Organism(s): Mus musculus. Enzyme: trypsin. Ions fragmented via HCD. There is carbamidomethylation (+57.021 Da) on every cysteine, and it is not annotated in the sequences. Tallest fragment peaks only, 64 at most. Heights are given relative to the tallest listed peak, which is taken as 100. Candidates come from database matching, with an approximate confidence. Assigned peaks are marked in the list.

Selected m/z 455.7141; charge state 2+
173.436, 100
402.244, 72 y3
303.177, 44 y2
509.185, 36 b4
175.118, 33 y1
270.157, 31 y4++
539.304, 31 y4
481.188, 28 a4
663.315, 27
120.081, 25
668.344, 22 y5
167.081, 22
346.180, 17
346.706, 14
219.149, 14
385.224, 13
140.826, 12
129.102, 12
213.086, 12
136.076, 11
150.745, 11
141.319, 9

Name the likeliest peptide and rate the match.
(-17.03)-QMEHVQR (prob. 99%)

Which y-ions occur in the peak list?
y1, y2, y3, y4 and y5.

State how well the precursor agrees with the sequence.
From the calculated m/z, 455.7136, an error of +1.1 ppm follows.

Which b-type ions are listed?
b4.